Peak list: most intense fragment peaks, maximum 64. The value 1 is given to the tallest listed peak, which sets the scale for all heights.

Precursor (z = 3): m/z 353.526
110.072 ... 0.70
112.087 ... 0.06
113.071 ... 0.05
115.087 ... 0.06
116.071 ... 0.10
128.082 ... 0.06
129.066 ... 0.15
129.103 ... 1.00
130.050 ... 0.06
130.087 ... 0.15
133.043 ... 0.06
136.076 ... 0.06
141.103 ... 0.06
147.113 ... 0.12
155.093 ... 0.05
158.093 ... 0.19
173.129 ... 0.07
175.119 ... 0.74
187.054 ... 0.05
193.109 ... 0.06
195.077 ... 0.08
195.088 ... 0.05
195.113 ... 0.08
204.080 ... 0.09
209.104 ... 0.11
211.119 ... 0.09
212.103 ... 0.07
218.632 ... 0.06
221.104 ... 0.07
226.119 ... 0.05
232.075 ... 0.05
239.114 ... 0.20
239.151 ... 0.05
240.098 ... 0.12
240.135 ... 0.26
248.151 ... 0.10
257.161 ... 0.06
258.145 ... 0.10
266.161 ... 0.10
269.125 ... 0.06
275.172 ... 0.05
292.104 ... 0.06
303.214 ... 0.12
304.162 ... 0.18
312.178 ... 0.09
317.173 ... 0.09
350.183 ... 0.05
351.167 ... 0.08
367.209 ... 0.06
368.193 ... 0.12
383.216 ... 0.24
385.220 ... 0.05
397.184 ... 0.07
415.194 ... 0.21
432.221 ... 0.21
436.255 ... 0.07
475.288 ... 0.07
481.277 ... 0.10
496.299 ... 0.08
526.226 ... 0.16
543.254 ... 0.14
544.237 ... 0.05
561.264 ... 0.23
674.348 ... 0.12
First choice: QQKIEQER [0.98]
Chemical formula: C43H75N15O16
Cleavages seen: 5 of 7
Neutral mass: 1057.556 Da
Annotation: 112.087 = immonium R-NH3, 158.093 = y1-NH3, 175.119 = y1, 239.114 = b2-H2O, 240.098 = b2-NH3, 304.162 = y2, 367.209 = b3-H2O, 368.193 = b3-NH3, 385.220 = b3, 415.194 = y3-NH3, 432.221 = y3, 481.277 = b4-NH3, 543.254 = y4-H2O, 544.237 = y4-NH3, 561.264 = y4, 674.348 = y5

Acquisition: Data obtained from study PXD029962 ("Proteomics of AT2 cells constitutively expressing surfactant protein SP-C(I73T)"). The sample is from Mus musculus. Sample conditions: strain: C57BL/6J; material: isolated lung alveolar type 2 cells; genotype: wild type (WT/CreERT). Digestion enzyme: trypsin. Tandem mass spectra were obtained on Q Exactive HF by means of HCD fragmentation.